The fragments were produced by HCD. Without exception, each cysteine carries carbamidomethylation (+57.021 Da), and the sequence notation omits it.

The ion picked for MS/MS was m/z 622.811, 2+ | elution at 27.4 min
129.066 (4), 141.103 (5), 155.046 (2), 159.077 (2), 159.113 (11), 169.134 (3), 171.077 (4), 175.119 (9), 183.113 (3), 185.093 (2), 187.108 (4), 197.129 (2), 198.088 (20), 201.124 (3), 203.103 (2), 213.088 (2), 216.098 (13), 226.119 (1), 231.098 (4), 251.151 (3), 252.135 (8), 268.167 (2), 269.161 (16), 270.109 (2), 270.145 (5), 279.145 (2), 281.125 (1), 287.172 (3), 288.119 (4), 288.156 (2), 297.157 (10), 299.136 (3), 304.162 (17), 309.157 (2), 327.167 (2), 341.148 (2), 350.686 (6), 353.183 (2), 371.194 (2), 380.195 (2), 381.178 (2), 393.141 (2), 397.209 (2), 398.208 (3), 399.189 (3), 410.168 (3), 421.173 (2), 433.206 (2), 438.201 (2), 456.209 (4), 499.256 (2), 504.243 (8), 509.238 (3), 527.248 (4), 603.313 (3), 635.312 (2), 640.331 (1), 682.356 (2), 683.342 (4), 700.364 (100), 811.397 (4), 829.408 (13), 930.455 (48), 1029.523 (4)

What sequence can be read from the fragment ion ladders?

The precursor's neutral mass is 1243.607 Da, given m/z 622.811 and charge 2+.

The y ions, taken from the C-terminus, build up from water plus a proton (19.018):
y1 175.119: +156.101 = R
y2 304.162: +129.043 = E
y3 433.206: +129.044 = E
y4 504.243: +71.037 = A
y5 603.313: +99.070 = V
y6 700.364: +97.051 = P
y7 829.408: +129.044 = E
y8 930.455: +101.047 = T
y9 1029.523: +99.068 = V
From the final y ion to the whole peptide (MH+): 215.09 = a gap, perhaps N + T, or Q + S

b ladder, read from the N-terminal end, beginning with a proton (1.007):
b ion 129.066: +128.059 = a gap, perhaps Q, or A + G
b ion 216.098: +87.032 = S

Combined: <128.059>SVTEPVAEER. These steps give only the mass of each gap.

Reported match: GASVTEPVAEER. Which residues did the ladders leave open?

Gap 128.059 -> GA (128.059)
The peptide's calculated mass is 1243.604 Da.

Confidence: 0.99
Peak labels: 129.066: b2; 159.077: internal AS; 159.113: internal SV-28; 169.134: internal PV-28; 175.119: y1; 183.113: internal VT-18; 187.108: internal SV; 197.129: internal PV; 198.088: b3-18; 201.124: internal VT; 203.103: internal TE-28; 213.088: internal TE-18; 216.098: b3; 231.098: internal TE; 268.167: internal PVA; 270.145: internal SVT-18; 288.156: internal SVT; 297.157: b4-18; 304.162: y2; 350.686: y6^2+; 397.209: internal EPVA; 398.208: b5-18; 433.206: y3; 504.243: y4; 527.248: b6-18; 603.313: y5; 682.356: y6-18; 683.342: y6-17; 700.364: y6; 811.397: y7-18; 829.408: y7; 930.455: y8; 1029.523: y9